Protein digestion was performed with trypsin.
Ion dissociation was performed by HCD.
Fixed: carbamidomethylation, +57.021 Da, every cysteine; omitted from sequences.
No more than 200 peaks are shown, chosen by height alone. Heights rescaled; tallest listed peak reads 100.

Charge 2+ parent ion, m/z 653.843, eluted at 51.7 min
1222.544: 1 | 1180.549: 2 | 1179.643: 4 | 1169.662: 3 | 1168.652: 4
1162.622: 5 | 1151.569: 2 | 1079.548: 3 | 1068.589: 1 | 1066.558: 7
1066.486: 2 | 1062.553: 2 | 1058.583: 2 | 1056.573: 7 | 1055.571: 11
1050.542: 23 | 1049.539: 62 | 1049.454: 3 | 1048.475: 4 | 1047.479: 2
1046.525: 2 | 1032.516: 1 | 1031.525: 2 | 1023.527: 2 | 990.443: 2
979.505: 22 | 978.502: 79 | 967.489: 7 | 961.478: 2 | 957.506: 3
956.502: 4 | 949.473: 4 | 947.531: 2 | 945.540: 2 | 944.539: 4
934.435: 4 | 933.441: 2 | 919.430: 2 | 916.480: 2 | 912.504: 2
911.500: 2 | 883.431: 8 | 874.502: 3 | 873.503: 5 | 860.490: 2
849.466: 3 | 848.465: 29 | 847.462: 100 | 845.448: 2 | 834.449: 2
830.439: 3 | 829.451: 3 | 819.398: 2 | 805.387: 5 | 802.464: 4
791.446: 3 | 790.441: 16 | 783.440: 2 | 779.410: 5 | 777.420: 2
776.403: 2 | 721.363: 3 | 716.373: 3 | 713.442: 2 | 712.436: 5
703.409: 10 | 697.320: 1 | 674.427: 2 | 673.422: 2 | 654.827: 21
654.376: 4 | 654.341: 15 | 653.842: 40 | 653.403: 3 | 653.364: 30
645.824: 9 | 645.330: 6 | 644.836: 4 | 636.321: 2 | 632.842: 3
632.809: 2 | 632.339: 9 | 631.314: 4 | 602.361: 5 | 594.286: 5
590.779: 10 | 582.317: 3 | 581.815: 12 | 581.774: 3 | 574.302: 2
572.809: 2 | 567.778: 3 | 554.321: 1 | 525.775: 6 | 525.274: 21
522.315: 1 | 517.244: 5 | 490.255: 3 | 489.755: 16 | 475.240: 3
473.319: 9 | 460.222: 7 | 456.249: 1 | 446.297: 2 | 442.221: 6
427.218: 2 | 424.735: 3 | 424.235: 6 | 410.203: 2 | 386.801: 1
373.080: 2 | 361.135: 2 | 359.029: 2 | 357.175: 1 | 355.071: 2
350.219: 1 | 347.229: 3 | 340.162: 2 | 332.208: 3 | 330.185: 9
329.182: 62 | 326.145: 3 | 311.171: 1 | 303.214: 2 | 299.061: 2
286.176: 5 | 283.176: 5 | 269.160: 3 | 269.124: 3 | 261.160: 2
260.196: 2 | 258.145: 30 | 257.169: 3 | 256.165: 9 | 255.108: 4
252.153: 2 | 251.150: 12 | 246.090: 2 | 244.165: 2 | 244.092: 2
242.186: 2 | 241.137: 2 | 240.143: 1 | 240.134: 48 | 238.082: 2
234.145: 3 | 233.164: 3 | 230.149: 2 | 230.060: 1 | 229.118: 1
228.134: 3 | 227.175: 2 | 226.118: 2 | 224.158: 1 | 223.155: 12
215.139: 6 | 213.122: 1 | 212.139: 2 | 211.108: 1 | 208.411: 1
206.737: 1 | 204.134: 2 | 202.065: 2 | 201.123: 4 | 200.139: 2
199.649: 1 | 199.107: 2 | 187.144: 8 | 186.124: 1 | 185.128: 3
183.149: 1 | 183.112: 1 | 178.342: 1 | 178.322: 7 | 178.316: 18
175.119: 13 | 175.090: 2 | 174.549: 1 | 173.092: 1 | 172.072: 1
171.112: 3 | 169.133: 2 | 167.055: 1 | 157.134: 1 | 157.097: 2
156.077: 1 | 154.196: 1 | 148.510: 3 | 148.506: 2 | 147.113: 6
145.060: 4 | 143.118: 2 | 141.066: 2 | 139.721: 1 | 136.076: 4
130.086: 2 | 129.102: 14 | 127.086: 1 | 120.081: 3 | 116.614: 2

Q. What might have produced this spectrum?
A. (carb)-TIAMGSTEGLKR
Match confidence: 0.90

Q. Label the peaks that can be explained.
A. 175.12: y1, 303.21: y2, 473.32: y4, 602.36: y5, 703.41: y6, 790.44: y7, 847.46: y8, 424.24: y8 2+, 978.50: y9, 489.76: y9 2+, 1049.54: y10, 525.27: y10 2+, 1162.62: y11, 581.82: y11 2+, 145.06: b1, 258.15: b2, 329.18: b3, 460.22: b4, 517.24: b5, 829.45: y8-H2O, 830.44: y8-NH3, 961.48: y9-NH3, 1031.53: y10-H2O, 572.81: y11-H2O 2+, 240.13: b2-H2O, 311.17: b3-H2O, 230.15: a2, 644.84: parent-H2O 2+, 645.33: parent-NH3 2+, 653.84: parent 2+, 143.12: int. GL-CO, 157.13: int. IA-CO, 171.11: int. GL, 185.13: int. IA, 242.19: int. LK, 241.14: b2-H2O isotope, 330.19: b3 isotope, 424.74: y8 2+ isotope, 490.26: y9 2+ isotope, 525.78: y10 2+ isotope, 582.32: y11 2+ isotope, 654.34: parent 2+ isotope, 791.45: y7 isotope, 848.47: y8 isotope, 849.47: y8 2nd isotope, 979.51: y9 isotope, 1050.54: y10 isotope

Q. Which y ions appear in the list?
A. y1, y2, y4, y5, y6, y7, y8, y9, y10 and y11.

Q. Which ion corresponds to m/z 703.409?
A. m/z 703.409 = y6; the last 6 residues (TEGLKR), charge 1+.

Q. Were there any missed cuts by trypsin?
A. 1 missed, following K11.